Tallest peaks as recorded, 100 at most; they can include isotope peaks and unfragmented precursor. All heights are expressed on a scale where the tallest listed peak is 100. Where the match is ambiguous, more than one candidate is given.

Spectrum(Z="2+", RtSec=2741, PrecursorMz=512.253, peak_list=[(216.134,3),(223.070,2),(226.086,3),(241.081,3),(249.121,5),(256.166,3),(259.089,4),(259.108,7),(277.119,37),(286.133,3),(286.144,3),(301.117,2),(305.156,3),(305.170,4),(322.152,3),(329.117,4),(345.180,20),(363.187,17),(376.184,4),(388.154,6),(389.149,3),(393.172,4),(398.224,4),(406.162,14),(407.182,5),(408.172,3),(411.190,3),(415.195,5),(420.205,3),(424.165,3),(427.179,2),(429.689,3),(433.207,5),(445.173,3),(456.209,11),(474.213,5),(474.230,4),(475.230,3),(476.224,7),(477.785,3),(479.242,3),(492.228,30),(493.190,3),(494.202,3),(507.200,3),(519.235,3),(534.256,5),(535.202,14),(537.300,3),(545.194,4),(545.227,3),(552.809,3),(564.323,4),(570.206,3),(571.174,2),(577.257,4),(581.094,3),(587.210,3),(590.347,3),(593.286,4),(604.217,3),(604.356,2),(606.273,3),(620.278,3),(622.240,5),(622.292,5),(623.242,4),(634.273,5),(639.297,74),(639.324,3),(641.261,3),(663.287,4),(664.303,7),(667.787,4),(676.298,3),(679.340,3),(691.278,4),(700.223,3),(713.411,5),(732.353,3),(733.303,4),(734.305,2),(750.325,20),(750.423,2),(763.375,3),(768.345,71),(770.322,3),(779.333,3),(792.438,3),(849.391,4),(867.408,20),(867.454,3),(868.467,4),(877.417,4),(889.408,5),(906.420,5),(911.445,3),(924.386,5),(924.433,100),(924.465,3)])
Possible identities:
1. VGVEFEESK, high
Monoisotopic mass: 1022.4920 Da
Backbone bonds with an ion: 6 of 8
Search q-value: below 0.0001
Source protein: Glycerol dehydrogenase 1 (gld1, O13702)
Organism: Schizosaccharomyces pombe
Order taken from the database: E7-K9
Peak identities: 216.134 y2-H2O, 249.121 int. EF-CO, 256.166 b3, 259.108 int. EF-H2O, 277.119 int. EF, 345.180 y3-H2O, 363.187 y3, 376.184 int. VEF, 406.162 int. EFE, 433.207 int. GVEF, 474.213 y4-H2O, 492.228 y4, 493.190 int. FEES, 535.202 int. EFEE, 639.297 y5, 750.325 y6-H2O, 768.345 y6, 849.391 y7-H2O, 867.408 y7, 906.420 y8-H2O, 924.433 y8

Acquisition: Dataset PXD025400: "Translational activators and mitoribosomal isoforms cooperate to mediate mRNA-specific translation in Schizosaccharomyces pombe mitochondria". The biological material was derived from Schizosaccharomyces pombe 927. Recorded for this sample: material: mitochondria; extract: anti-cMyc immunoprecipitate. Digestion protease: trypsin. Spectra were acquired on timsTOF Pro.